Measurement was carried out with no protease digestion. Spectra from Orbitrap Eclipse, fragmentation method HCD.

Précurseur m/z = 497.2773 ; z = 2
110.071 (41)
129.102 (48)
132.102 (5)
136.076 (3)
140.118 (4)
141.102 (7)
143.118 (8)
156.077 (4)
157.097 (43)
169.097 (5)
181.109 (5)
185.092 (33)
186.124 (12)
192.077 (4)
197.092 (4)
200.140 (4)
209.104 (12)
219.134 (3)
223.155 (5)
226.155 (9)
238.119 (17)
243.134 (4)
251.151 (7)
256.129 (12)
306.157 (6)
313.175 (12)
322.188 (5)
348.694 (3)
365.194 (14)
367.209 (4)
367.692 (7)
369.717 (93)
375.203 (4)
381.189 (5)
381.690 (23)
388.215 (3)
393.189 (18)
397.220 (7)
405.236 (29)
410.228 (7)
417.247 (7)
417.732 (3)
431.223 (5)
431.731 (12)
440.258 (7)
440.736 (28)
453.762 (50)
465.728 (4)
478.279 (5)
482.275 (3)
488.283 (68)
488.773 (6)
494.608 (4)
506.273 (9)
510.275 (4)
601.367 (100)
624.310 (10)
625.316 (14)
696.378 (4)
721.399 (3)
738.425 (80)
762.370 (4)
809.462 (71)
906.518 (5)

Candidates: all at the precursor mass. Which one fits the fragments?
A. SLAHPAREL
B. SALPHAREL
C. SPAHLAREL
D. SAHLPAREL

The answer is C. The number of matched b and y ions is 9 for A, 9 for B, 16 for C and 8 for D.

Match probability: 0.99
Interpreted peaks: 132.102 = y1; 417.247 = y3; 488.283 = y4; 601.367 = y5; 738.425 = y6; 369.717 = y6++; 809.462 = y7; 405.236 = y7++; 906.518 = y8; 453.762 = y8++; 185.092 = b2; 256.129 = b3; 393.189 = b4; 506.273 = b5; 367.209 = b7++; 431.731 = b8++; 243.134 = y2-H2O; 721.399 = y6-NH3; 238.119 = b3-H2O; 157.097 = a2; 365.194 = a4; 478.279 = a5; 141.102 = int. PA-CO; 169.097 = int. PA; 181.109 = int. AH-CO; 209.104 = int. AH; 223.155 = int. HL-CO; 251.151 = int. HL; 306.157 = int. PAH; 322.188 = int. AHL; 110.071 = H immonium